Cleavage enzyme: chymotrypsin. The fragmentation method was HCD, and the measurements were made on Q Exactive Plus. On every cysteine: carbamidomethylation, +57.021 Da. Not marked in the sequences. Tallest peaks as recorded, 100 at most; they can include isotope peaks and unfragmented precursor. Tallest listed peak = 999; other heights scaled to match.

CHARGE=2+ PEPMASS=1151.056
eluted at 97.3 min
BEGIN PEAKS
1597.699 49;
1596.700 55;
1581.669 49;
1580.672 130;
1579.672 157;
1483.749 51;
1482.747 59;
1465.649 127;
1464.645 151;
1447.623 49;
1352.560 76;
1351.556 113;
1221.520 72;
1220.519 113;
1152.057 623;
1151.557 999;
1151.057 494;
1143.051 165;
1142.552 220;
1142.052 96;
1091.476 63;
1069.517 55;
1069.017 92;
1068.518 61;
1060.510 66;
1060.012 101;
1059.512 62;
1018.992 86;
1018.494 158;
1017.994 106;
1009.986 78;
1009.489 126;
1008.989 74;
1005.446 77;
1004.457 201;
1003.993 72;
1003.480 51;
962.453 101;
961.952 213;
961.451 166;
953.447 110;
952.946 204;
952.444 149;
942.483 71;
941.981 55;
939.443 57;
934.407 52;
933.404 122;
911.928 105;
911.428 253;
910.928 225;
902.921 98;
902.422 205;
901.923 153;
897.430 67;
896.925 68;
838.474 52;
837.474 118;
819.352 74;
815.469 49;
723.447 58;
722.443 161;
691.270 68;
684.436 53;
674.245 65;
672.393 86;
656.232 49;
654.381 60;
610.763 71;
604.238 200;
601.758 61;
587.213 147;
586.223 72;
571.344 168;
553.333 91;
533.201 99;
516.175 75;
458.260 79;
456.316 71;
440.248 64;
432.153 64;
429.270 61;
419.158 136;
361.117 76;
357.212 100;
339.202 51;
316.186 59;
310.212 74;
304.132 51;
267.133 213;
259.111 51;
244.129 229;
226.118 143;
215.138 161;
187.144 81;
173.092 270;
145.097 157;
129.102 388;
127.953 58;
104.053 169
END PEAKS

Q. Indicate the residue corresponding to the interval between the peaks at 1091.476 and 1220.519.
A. The separation is 129.043, consistent with glutamate (E) at residue mass 129.043.

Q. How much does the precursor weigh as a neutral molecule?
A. It is 2300.097 Da, since (m/z − 1.00728) × 2 gives that value.

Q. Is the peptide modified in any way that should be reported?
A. No modifications to list.

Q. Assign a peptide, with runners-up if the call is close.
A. TAMDNASKNASEMIDKLTLTF
Match confidence: 0.99

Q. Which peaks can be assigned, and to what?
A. imm(M) at 104.053 | a2 at 145.097 | b2 at 173.092 | internal-LT-CO at 187.144 | internal-LT at 215.138 | internal-DK at 244.129 | y2 at 267.133 | b3 at 304.132 | internal-TLT at 316.186 | internal-IDK at 357.212 | internal-MDN at 361.117 | b4 at 419.158 | internal-LTLT at 429.270 | internal-AMDN at 432.153 | internal-KLTL at 456.316 | internal-DKLT at 458.260 | b5-NH3 at 516.175 | b5 at 533.201 | b6-H2O at 586.223 | b6-NH3 at 587.213 | b12-H2O²⁺ at 601.758 | b6 at 604.238 | b12²⁺ at 610.763 | b7-NH3 at 674.245 | b7 at 691.270 | y6 at 722.443 | y6 13C at 723.447 | y7 at 837.474 | y7 13C at 838.474 | b17-H2O²⁺ at 901.923 | b17-NH3²⁺ at 902.422 | b17-NH3²⁺ 13C at 902.921 | b17²⁺ at 910.928 | b17²⁺ 13C at 911.428 | b17²⁺ 13C2 at 911.928 | b9 at 933.404 | b9 13C at 934.407 | y17²⁺ at 941.981 | y17²⁺ 13C at 942.483 | b18-H2O²⁺ at 952.444 | b18-NH3²⁺ at 952.946 | b18-NH3²⁺ 13C at 953.447 | b18²⁺ at 961.451 | b18²⁺ 13C at 961.952 | b18²⁺ 13C2 at 962.453 | b19-H2O²⁺ at 1008.989 | b19-NH3²⁺ at 1009.489 | b19-NH3²⁺ 13C at 1009.986 | b19²⁺ at 1017.994 | b19²⁺ 13C at 1018.494 | b19²⁺ 13C2 at 1018.992 | b20-H2O²⁺ at 1059.512 | b20-NH3²⁺ at 1060.012 | b20-NH3²⁺ 13C at 1060.510 | b20²⁺ at 1068.518 | b20²⁺ 13C at 1069.017 | b20²⁺ 13C2 at 1069.517 | b11 at 1091.476 | parent-H2O²⁺ at 1142.052 | parent-NH3²⁺ at 1142.552 | parent-NH3²⁺ 13C at 1143.051 | parent²⁺ at 1151.057 | parent²⁺ 13C at 1151.557 | parent²⁺ 13C2 at 1152.057 | b12 at 1220.519 | b12 13C at 1221.520 | b13 at 1351.556 | b13 13C at 1352.560 | b14-NH3 at 1447.623 | b14 at 1464.645 | b14 13C at 1465.649 | y13 at 1482.747 | y13 13C at 1483.749 | b15 at 1579.672 | b15 13C at 1580.672 | b15 13C2 at 1581.669

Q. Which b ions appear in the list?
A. b2, b3, b4, b5, b6, b7, b9, b11, b12, b13, b14, b15, b17, b18, b19 and b20.

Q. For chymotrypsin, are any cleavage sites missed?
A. Missed after L17 and L19; count 2.